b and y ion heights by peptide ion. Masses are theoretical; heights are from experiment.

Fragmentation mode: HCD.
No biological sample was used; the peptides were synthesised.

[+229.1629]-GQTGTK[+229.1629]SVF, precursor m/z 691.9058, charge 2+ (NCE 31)
287.192 ... 8 b1
415.250 ... 15 b2
516.316 ... 28 b6++
559.832 ... 43 b7++
573.319 ... 5 b4
609.366 ... 100 b8++
674.367 ... 6 b5
709.445 ... 8 y4
810.492 ... 5 y5
867.514 ... 16 y6
968.561 ... 20 y7
1096.620 ... 9 y8

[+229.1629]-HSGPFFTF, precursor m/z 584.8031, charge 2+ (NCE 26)
166.086 ... 15 y1
267.134 ... 61 y2
304.671 ... 7 b4++
367.229 ... 10 b1
378.206 ... 100 b5++
414.202 ... 6 y3
451.740 ... 93 b6++
454.261 ... 10 b2
502.264 ... 56 b7++
511.283 ... 37 b3
658.324 ... 3 y5
715.345 ... 3 y6
755.404 ... 93 b5
902.472 ... 86 b6
1003.520 ... 7 b7

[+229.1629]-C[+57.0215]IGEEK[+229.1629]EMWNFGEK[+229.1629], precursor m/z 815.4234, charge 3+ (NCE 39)
376.276 ... 100 y1
390.201 ... 65 b1
503.285 ... 21 b2
505.318 ... 13 y2
560.306 ... 11 b3
562.340 ... 40 y3
588.328 ... 10 b6++
652.850 ... 40 b7++
689.349 ... 19 b4
709.408 ... 33 y4
718.370 ... 29 b8++
811.410 ... 10 b9++
813.939 ... 6 y9++
818.392 ... 14 b5
823.451 ... 27 y5
868.431 ... 20 b10++
878.461 ... 7 y10++
971.493 ... 12 y12++
1009.530 ... 13 y6
1028.035 ... 4 y13++
1034.997 ... 6 b13++
1140.571 ... 6 y7
1269.614 ... 5 y8
1435.733 ... 4 b8

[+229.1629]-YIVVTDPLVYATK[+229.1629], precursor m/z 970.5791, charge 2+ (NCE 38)
376.276 ... 35 y1
393.234 ... 100 b1
477.323 ... 39 y2
506.318 ... 90 b2
548.361 ... 33 y3
605.386 ... 76 b3
704.454 ... 35 b4
711.424 ... 37 y4
805.502 ... 10 b5
810.492 ... 12 y5
920.529 ... 48 b6
923.576 ... 2 y6
1017.582 ... 2 b7
1020.629 ... 46 y7
1130.666 ... 6 b8
1135.656 ... 5 y8
1229.734 ... 4 b9
1236.704 ... 9 y9
1335.772 ... 6 y10
1392.798 ... 2 b10
1434.841 ... 4 y11
1547.925 ... 2 y12

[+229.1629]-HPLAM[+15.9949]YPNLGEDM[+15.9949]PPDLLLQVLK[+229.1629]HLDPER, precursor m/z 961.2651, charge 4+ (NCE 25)
175.119 ... 5 y1
324.705 ... 4 b4++
367.229 ... 18 b1
398.223 ... 35 b5++
401.214 ... 37 y3
479.755 ... 35 b6++
528.281 ... 4 b7++
577.366 ... 8 b3
585.302 ... 36 b8++
641.844 ... 56 b9++
648.403 ... 7 b4
670.355 ... 13 b10++
704.751 ... 35 y16+++
734.876 ... 26 b11++
753.763 ... 7 y17+++
766.384 ... 6 y6
792.390 ... 34 b12++
795.438 ... 23 b5
854.126 ... 7 y20+++
865.908 ... 44 b13++
891.821 ... 9 y21+++
902.056 ... 5 y13++
958.502 ... 56 b6
1008.096 ... 17 y15++
1016.541 ... 12 y24+++
1056.623 ... 100 y16++
1130.140 ... 21 y17++
1169.598 ... 10 b8
1187.654 ... 20 y18++
1252.175 ... 11 y19++
1280.686 ... 50 y20++
1282.682 ... 16 b9
1337.228 ... 7 y21++
1442.776 ... 7 y23++

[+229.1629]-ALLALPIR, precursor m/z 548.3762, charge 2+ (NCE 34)
175.119 ... 100 y1
288.203 ... 1 y2
301.207 ... 37 b1
385.256 ... 16 y3
414.291 ... 27 b2
498.340 ... 8 y4
527.375 ... 38 b3
569.377 ... 23 y5
598.413 ... 78 b4
682.461 ... 20 y6
711.497 ... 91 b5
795.545 ... 24 y7
808.549 ... 4 b6
921.633 ... 16 b7